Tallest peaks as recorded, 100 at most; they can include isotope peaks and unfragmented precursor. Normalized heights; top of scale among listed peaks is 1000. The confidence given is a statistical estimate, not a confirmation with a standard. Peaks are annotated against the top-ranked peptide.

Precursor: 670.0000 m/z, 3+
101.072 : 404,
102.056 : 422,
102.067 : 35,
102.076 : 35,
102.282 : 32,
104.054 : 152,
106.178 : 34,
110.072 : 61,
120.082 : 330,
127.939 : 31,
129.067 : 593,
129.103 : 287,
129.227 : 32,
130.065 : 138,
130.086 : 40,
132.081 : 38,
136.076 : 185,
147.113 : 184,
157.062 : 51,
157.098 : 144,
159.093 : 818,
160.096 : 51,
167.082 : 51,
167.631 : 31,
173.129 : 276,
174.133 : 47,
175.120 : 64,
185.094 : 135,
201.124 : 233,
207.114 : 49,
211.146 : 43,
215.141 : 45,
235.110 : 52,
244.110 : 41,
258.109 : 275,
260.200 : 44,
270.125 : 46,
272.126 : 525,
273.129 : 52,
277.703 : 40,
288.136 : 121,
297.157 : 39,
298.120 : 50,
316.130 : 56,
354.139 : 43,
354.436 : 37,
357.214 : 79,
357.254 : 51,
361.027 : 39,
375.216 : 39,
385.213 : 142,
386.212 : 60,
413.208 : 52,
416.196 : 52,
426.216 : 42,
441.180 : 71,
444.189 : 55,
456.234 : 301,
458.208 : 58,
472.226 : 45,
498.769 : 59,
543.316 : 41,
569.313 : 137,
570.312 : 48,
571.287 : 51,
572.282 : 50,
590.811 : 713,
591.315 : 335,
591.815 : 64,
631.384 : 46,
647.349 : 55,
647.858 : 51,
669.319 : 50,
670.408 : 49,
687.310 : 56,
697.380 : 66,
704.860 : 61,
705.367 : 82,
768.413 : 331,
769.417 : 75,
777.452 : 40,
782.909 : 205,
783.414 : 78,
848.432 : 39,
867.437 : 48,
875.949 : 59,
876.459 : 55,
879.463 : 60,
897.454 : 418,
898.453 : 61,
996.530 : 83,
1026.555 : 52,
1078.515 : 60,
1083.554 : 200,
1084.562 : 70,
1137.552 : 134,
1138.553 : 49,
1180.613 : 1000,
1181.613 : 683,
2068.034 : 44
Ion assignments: 1180.61 y11+, 159.09 W immonium, 590.81 y11++, 1181.61 y11+ isotope, 129.07 b2+, 272.13 int(GVD), 102.06 E immonium, 897.45 y8+, 101.07 a2+, 591.32 y11++ isotope, 768.41 y7+, 456.23 y4+, 129.10 int(GV-CO), 258.11 b3+, 782.91 y15++, 1083.55 y10+, 157.10 int(GV), 569.31 y5+, 185.09 int(PS), 288.14 int(EW-CO), 996.53 y9+, 705.37 y13++ isotope, 783.41 y15++ isotope, 769.42 y7+ isotope, 1084.56 y10+ isotope, 697.38 y6+, 175.12 y1+, 591.82 y11++ 2nd isotope, 110.07 H immonium, 704.86 y13++, 898.45 y8+ isotope, 879.46 y8-H2O+, 498.77 y9++, 875.95 y16++, 458.21 int(WGVD), 316.13 int(EW), 444.19 b4+, 647.35 y12++, 273.13 int(GVD) isotope, 416.20 a4+, 167.08 int(PS-H2O), 160.10 W immonium isotope, 298.12 int(EW-H2O), 867.44 y16-NH3++, 570.31 y5+ isotope, 211.15 int(LP), 244.11 int(WG), 102.08 a2+ isotope
Assignment: GAEWGVDLPSVEAQLGSHR
Estimated probability: 90%
Next best: none
Theoretical neutral mass: 2006.9810 Da | Precursor error: -1.4 ppm | Taxon: Homo sapiens | Order not fixed by the main ion series: G1-A2, G5-V6, G16-H18

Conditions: Origin (species): Homo sapiens. Recorded for this sample: material: cell line. Fragmentation = HCD.